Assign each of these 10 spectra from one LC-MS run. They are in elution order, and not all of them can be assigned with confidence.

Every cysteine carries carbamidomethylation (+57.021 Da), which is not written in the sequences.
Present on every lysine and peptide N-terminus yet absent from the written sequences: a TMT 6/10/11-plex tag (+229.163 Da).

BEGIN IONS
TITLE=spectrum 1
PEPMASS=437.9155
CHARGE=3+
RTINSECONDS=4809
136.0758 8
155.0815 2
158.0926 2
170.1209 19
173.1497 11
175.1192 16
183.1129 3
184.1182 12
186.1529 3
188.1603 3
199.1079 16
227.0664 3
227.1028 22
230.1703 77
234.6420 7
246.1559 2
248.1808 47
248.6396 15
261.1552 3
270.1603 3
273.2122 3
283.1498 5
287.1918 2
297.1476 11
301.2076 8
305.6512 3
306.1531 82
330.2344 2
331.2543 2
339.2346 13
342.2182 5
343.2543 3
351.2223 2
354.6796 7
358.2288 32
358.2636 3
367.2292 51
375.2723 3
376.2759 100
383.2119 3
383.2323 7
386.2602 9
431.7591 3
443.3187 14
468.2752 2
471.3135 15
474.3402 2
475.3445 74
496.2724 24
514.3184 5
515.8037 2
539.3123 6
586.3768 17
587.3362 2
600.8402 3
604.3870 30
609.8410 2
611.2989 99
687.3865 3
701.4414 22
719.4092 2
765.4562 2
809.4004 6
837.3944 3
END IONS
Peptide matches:
#1 HEDPEVK, confident
Error: +0.8 ppm; Stretches of unproven order: none
Identified fragments: y1 376.2759, y2 475.3445, y3 604.3870, y4 701.4414, y4^2 351.2223, b1 367.2292, b1^2 184.1182, b2 496.2724, b2^2 248.6396, b3 611.2989, b3^2 306.1531, b4^2 354.6796, b5 837.3944, y1-H2O 358.2636, y3-H2O 586.3768, y4-H2O^2 342.2182, b3-H2O^2 297.1476, a1 339.2346, a2 468.2752, a5 809.4004, int PE-CO 199.1079, int PE 227.1028, cleaved tag 230.1703

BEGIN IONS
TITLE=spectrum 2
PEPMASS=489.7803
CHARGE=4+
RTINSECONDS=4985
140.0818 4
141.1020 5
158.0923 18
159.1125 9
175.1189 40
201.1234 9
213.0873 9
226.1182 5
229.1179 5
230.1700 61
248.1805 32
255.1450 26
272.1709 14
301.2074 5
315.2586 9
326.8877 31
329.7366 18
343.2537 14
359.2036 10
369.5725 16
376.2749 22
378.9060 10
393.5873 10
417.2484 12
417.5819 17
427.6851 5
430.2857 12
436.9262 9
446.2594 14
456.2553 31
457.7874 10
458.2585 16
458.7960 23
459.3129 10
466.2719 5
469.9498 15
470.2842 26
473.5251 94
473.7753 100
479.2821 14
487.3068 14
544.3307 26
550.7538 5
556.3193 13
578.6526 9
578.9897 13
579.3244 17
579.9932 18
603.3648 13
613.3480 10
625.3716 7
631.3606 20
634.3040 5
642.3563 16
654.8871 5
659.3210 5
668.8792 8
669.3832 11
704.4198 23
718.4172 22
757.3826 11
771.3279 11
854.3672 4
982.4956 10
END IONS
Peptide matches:
#1 AKPAM[Oxidation]PQDSVPSPR as its M+1 isotope, likely
#2 AKP[Oxidation]AMPQDSVPSPR as its M+1 isotope, unlikely
Identified fragments for the leading candidate: y1 175.1189, y2 272.1709, y3 359.2036, y4 456.2553, y6 642.3563, y7 757.3826, y9 982.4956, b1 301.2074, b2^2 329.7366, y1-NH3 158.0923, y2-NH3 255.1450, precursor-CH4SO^4 473.5251, cleaved tag 230.1700, precursor-CH4SO^4 13C 473.7753

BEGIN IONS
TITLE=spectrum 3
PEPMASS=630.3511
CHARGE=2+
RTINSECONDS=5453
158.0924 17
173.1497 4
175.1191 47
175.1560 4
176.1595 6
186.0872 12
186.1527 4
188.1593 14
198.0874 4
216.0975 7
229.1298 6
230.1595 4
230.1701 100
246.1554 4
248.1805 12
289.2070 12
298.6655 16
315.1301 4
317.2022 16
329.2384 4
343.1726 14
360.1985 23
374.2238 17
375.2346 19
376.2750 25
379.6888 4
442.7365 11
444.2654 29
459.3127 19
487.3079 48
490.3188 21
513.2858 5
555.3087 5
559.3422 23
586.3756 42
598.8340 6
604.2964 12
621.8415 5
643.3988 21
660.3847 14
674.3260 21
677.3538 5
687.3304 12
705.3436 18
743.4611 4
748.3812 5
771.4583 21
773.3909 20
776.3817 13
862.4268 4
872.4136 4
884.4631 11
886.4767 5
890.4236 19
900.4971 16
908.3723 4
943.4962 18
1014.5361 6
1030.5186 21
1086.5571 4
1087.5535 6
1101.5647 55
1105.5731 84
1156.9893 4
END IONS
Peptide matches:
#1 SGLVGQENAR, confident
Error: +3.5 ppm; Stretches of unproven order: none
Identified fragments: y1 175.1191, y2 246.1554, y3 360.1985, y6 674.3260, y7 773.3909, y8 886.4767, y9 943.4962, b1 317.2022, b2 374.2238, b3 487.3079, b4 586.3756, b5 643.3988, b6 771.4583, b7 900.4971, b8 1014.5361, y1-NH3 158.0924, y2-NH3 229.1298, y3-NH3 343.1726, a1 289.2070, a3 459.3127, a6 743.4611, precursor-NH3^2 621.8415, int GQE 315.1301, cleaved tag 230.1701

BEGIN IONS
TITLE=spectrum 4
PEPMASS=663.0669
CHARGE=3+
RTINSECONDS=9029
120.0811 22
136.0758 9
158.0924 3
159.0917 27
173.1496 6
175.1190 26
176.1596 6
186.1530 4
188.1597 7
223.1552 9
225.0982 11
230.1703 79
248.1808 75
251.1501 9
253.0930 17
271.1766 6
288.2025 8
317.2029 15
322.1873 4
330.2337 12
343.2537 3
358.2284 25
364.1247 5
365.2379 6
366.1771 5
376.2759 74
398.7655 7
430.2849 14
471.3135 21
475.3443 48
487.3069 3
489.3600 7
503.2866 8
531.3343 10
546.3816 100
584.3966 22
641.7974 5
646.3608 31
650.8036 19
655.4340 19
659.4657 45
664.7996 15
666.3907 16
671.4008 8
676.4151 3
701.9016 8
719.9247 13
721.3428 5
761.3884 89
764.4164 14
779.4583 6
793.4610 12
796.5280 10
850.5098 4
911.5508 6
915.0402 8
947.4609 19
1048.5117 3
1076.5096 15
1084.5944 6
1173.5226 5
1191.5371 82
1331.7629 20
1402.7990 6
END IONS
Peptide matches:
#1 LQLANKERSEALR as its M+1 isotope, probable
Stretches of unproven order: N5-A11
Identified fragments: y1 175.1190, y2 288.2025, y9 1331.7629, y10 1402.7990, y10^2 701.9016, b1 343.2537, b2 471.3135, b3 584.3966, b4 655.4340, y1-NH3 158.0924, y2-NH3 271.1766, cleaved tag 230.1703

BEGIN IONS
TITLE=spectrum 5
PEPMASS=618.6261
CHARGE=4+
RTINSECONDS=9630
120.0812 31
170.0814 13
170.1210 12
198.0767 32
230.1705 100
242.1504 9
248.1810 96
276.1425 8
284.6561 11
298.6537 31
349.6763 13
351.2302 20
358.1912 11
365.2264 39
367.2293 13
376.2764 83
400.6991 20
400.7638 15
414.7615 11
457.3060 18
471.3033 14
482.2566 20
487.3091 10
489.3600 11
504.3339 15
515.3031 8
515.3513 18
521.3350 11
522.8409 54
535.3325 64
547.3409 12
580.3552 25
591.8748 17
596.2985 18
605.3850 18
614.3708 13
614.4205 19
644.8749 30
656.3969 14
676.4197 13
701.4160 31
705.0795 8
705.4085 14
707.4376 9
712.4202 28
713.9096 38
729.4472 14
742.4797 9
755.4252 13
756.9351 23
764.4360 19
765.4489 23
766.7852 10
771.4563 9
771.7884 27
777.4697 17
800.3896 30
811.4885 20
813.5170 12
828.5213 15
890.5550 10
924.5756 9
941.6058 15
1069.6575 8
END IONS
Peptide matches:
#1 LRTEVIQLEDTLAQVRK as its M+1 isotope, confident
Stretches of unproven order: L1-E4, L12-R16
Identified fragments: y1 376.2764, y7^2 522.8409, y8^2 580.3552, y9^2 644.8749, y10^2 701.4160, y11^2 765.4489, b4 729.4472, b4^2 365.2264, b5 828.5213, b5^2 414.7615, b6 941.6058, b6^2 471.3033, b7 1069.6575, b7^2 535.3325, b8^2 591.8748, b9^2 656.3969, b10^2 713.9096, b11^2 764.4360, y2-NH3 515.3513, y3-NH3 614.4205, y4-NH3 742.4797, y5-NH3 813.5170, y11-NH3^2 756.9351, b4-NH3 712.4202, b5-NH3 811.4885, b6-NH3 924.5756, b11-H2O^2 755.4252, int IQ 242.1504, cleaved tag 230.1705

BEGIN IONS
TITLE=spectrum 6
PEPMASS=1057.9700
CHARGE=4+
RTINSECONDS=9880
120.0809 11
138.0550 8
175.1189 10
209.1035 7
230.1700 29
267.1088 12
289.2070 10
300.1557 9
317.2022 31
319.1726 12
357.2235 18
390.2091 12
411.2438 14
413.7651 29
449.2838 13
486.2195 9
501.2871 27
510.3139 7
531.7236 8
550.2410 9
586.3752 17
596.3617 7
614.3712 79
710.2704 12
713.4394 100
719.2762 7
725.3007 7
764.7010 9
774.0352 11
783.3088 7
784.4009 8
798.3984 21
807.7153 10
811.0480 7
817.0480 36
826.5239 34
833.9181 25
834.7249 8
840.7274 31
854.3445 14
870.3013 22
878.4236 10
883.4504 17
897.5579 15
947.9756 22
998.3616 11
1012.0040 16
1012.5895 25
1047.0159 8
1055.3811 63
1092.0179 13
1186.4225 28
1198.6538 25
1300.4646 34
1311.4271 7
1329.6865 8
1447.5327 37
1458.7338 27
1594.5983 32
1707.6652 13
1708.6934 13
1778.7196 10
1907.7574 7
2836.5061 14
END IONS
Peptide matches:
#1 SPSIVLADADMEHAVEQCHEALFFNMGQCCCAGSR as its M+2 isotope, confident
Stretches of unproven order: P2-S3, A9-D10, G33-S34
Identified fragments: y1 175.1189, y3 319.1726, y4 390.2091, y5 550.2410, y6 710.2704, y7 870.3013, y8 998.3616, y9 1055.3811, y10 1186.4225, y11 1300.4646, y12 1447.5327, y13 1594.5983, y14^2 854.3445, y15 1778.7196, y16 1907.7574, b1 317.2022, b3 501.2871, b4 614.3712, b5 713.4394, b6 826.5239, b7 897.5579, b8 1012.5895, b10 1198.6538, b11 1329.6865, b12 1458.7338, b13^2 798.3984, b14^2 833.9181, b15^2 883.4504, b16^2 947.9756, b17^2 1012.0040, b18^2 1092.0179, b19^3 774.0352, b20^3 817.0480, b21^3 840.7274, b22^3 878.4236, y5-NH3^2 267.1088, b4-H2O 596.3617, a1 289.2070, a4 586.3752, int HA 209.1035, int LAD 300.1557, immonium F 120.0809, cleaved tag 230.1700

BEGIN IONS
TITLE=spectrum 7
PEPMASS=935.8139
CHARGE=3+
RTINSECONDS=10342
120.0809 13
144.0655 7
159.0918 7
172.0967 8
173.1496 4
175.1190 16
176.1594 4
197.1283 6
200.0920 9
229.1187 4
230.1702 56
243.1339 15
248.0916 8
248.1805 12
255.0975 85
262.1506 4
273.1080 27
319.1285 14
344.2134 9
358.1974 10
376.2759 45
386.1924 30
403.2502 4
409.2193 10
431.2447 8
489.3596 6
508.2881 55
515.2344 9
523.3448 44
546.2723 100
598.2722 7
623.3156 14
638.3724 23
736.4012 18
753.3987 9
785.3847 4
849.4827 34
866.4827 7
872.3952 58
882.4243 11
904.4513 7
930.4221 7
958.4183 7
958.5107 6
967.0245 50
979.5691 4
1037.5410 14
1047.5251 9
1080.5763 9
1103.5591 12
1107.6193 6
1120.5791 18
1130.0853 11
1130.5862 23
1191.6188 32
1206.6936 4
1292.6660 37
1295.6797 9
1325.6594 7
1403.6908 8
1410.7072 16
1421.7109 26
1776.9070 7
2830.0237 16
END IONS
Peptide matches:
#1 NSDPNDPNREMVVQLLDDFK as its M+1 isotope, confident
Stretches of unproven order: P4-D6, P7-V12
Identified fragments: y1 376.2759, y2 523.3448, y3 638.3724, y4 753.3987, y5 866.4827, y6 979.5691, y7 1107.6193, y8 1206.6936, y14^2 967.0245, y17^2 1130.0853, b1 344.2134, b2 431.2447, b3 546.2723, b6 872.3952, y14-NH3^2 958.5107, a2 403.2502, immonium F 120.0809, cleaved tag 230.1702, y17^2 13C 1130.5862

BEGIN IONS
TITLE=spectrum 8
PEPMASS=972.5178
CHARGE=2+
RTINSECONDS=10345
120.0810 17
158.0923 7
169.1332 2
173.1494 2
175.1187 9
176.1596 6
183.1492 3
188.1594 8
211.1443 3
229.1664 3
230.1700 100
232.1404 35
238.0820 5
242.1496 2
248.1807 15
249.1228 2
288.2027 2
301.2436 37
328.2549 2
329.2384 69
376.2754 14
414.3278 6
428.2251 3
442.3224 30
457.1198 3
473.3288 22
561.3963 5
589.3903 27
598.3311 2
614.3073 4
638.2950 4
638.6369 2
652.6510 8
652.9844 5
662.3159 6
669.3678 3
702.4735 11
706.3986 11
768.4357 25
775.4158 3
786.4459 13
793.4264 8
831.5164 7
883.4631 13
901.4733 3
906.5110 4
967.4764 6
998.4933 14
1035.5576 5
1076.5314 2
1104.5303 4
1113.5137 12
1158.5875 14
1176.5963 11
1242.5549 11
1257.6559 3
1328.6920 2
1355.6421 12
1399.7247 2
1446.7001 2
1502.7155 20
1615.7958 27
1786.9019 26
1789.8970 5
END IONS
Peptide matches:
#1 VIFLEDDDVAAVVD[Dehydrated]GR, possible
#2 VIFLEDDD[Dehydrated]VAAVVDGR, unlikely
#3 VIFLEDD[Dehydrated]DVAAVVDGR, unlikely
Identified fragments for the leading candidate: y1 175.1187, y2 232.1404, y4 428.2251, y6 598.3311, y7 669.3678, y8 768.4357, y9 883.4631, y10 998.4933, y11 1113.5137, y12 1242.5549, y13 1355.6421, y14 1502.7155, y15 1615.7958, b1 329.2384, b2 442.3224, b3 589.3903, b4 702.4735, b5 831.5164, b8 1176.5963, y1-NH3 158.0923, b8-H2O 1158.5875, b9-H2O 1257.6559, b10-H2O 1328.6920, b11-H2O 1399.7247, a1 301.2436, a2 414.3278, a3 561.3963, int VAA 242.1496, immonium F 120.0810, cleaved tag 230.1700

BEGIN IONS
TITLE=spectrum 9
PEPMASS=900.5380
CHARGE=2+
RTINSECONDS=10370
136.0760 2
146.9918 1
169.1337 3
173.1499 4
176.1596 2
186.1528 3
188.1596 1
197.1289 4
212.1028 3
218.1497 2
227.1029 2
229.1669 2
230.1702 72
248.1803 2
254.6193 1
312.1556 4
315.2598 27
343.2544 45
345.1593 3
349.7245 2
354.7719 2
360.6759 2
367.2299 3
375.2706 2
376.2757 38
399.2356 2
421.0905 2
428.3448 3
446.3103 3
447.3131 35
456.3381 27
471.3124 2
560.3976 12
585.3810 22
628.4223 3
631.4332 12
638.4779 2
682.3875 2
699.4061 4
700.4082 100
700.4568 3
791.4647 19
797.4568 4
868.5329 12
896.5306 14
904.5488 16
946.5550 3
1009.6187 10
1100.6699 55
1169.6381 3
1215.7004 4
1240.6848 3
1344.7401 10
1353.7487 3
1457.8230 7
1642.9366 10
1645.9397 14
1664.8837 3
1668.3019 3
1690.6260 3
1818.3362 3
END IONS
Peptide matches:
#1 LLEDPVLCALAK, confident
Error: -1.0 ppm; Stretches of unproven order: none
Identified fragments: y1 376.2757, y2 447.3131, y3 560.3976, y4 631.4332, y5 791.4647, y6 904.5488, y8 1100.6699, y9 1215.7004, y10 1344.7401, y11 1457.8230, b1 343.2544, b2 456.3381, b3 585.3810, b4 700.4082, b5 797.4568, b6 896.5306, b7 1009.6187, b8 1169.6381, b9 1240.6848, a1 315.2598, a2 428.3448, a6 868.5329, int PV-CO 169.1337, int PV 197.1289, int DPV 312.1556, int LCA 345.1593, cleaved tag 230.1702

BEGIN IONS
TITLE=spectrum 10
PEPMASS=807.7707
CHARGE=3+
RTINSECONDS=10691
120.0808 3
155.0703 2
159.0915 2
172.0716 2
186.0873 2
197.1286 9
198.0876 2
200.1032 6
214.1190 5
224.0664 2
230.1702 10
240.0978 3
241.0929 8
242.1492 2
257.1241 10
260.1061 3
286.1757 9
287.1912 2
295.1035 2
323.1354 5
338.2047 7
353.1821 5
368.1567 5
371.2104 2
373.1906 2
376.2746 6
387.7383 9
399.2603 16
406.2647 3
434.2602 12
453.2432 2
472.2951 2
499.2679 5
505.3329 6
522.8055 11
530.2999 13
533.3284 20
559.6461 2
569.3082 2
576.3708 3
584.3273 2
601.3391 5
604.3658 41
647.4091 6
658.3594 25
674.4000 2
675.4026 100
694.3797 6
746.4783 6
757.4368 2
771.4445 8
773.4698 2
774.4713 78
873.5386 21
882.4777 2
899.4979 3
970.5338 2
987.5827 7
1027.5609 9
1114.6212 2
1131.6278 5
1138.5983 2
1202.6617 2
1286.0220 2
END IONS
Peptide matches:
#1 GFVAAVVNGSAQGAQIGAMLM[Oxidation]AI, possible
#2 GFVAAVVNGSAQGAQIGAM[Oxidation]LMAI, possible
Identified fragments for the leading candidate: b1 287.1912, b2 434.2602, b3 533.3284, b4 604.3658, b5 675.4026, b6 774.4713, b7 873.5386, b8 987.5827, b10 1131.6278, y3-CH4SO 286.1757, y4-CH4SO 399.2603, y5-CH4SO 530.2999, y6-CH4SO 601.3391, y7-CH4SO 658.3594, y8-CH4SO 771.4445, y9-CH4SO 899.4979, y10-CH4SO 970.5338, y11-CH4SO 1027.5609, a2 406.2647, a3 505.3329, a4 576.3708, a5 647.4091, a6 746.4783, int NG 172.0716, int QG 186.0873, int AQ 200.1032, int VN 214.1190, int QI 242.1492, int AQG 257.1241, int GAM 260.1061, int IGAM 373.1906, immonium F 120.0808, cleaved tag 230.1702

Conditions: Source organism: Homo sapiens. Sample details: material: lung tissue; clinical group: never-smoker lung adenocarcinoma without EGFR or ALK alteration; extract: tryptic peptides, high-pH reversed-phase fraction, global proteome; fraction: 9. The digest was prepared with trypsin. Fragmentation was carried out by HCD, with Q Exactive as the instrument.